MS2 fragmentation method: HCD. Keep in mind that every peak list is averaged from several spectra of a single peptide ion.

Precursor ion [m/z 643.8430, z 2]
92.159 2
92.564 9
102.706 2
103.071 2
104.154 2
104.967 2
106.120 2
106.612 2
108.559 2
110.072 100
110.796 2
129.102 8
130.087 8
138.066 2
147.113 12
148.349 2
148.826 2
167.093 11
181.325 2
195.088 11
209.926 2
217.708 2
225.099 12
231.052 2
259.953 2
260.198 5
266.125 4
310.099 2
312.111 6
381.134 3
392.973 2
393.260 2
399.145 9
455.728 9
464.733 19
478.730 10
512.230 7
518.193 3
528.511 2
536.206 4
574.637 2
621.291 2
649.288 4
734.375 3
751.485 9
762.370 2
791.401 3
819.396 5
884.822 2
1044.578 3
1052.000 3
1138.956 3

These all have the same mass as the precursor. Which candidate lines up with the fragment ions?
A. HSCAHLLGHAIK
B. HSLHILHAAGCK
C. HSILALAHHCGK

Candidate A. b and y ions matched to peaks: 10 for A, 2 for B and 2 for C.

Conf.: 0.99
Assigned peaks:
110.07  H immonium
129.10  y1-H2O
130.09  y1-NH3
147.11  y1
167.09  int. GH-CO
195.09  int. GH
225.10  b2
260.20  y2
266.13  int. GHA
310.10  b3-H2O
312.11  int. CAH
381.13  b4-H2O
399.15  b4
478.73  b9^2+
518.19  b5-H2O
536.21  b5
621.29  a6
649.29  b6
734.38  a7
751.49  y7
762.37  b7
791.40  a8
819.40  b8